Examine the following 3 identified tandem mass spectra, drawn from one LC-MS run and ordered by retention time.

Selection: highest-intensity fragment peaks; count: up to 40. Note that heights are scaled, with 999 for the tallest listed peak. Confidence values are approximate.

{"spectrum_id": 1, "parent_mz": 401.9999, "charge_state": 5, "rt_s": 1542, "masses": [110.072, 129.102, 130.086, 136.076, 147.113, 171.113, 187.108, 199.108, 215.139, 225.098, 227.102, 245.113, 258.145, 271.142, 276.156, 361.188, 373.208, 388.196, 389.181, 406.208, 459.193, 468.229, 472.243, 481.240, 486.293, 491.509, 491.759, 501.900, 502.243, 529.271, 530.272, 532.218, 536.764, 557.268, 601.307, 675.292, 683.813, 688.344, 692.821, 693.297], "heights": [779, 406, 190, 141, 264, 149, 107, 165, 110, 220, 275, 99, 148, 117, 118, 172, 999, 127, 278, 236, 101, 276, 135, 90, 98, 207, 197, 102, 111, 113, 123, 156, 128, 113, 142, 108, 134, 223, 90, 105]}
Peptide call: KYNPTSHHTTTDHIPEK 0.90
Calculated mass: 2004.9654 Da
Fragment ions:
- y1, 147.113
- y2, 276.156
- y3, 373.208
- y3^2, 187.108
- y4, 486.293
- y12^3, 468.229
- b3, 406.208
- y1-H2O, 129.102
- y1-NH3, 130.086
- y2-H2O, 258.145
- b3-H2O, 388.196
- b3-NH3, 389.181
- int. PT-CO, 171.113
- int. PT, 199.108
- int. SH, 225.098
- int. PE, 227.102
- Imm-H, 110.072
- Imm-Y, 136.076

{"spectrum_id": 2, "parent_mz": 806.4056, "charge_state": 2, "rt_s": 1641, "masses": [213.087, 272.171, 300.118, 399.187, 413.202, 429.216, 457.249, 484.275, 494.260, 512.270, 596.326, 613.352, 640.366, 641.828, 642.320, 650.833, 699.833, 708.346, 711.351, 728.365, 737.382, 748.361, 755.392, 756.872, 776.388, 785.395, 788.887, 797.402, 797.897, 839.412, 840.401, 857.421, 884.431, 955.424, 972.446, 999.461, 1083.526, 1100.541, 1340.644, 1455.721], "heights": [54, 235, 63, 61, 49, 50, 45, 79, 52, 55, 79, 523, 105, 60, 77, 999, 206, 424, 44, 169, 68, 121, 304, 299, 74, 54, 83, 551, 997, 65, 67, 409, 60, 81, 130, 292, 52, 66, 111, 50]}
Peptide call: VPDSLKDEDNARPR 0.99
Calculated mass: 1610.8012 Da
Fragment ions:
- y2, 272.171
- y5, 613.352
- y7, 857.421
- y7^2, 429.216
- y8, 972.446
- y9, 1100.541
- y11^2, 650.833
- y12^2, 708.346
- y13^2, 756.872
- b4, 399.187
- b5, 512.270
- b6, 640.366
- b7, 755.392
- b8, 884.431
- b9, 999.461
- b12, 1340.644
- y5-NH3, 596.326
- y6-NH3, 711.351
- y7-H2O, 839.412
- y7-NH3, 840.401
- y8-NH3, 955.424
- y11-H2O^2, 641.828
- y11-NH3^2, 642.320
- y12-NH3^2, 699.833
- y13-NH3^2, 748.361
- b5-H2O, 494.260
- b7-H2O, 737.382
- a5, 484.275
- precursor-H2O^2, 797.402
- precursor-NH3^2, 797.897
- int. PD, 213.087
- int. PDS, 300.118
- int. PDSL, 413.202

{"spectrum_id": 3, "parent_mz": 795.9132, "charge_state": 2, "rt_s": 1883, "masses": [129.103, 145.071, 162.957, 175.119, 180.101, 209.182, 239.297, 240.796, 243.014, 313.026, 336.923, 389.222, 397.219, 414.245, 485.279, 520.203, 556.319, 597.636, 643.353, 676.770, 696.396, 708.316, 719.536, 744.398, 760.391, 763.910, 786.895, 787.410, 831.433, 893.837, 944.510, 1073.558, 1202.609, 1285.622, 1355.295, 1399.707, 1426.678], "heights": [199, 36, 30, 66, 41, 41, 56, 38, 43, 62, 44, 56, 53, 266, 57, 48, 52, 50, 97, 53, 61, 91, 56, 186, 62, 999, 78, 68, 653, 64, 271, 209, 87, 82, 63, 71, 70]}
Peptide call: KLM[+15.9949]EEISTSAAPAAR 0.99
Calculated mass: 1589.8083 Da
Fragment ions:
- y1, 175.119
- y4, 414.245
- y5, 485.279
- y6, 556.319
- y7, 643.353
- y8, 744.398
- y9, 831.433
- y10, 944.510
- y11, 1073.558
- y12, 1202.609
- b3, 389.222
- b6, 760.391
- y4-NH3, 397.219
- b6-CH4SO, 696.396
- precursor-CH4SO^2, 763.910

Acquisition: The sample derives from Homo sapiens. The proteins had been digested by trypsin. Fragmentation by HCD.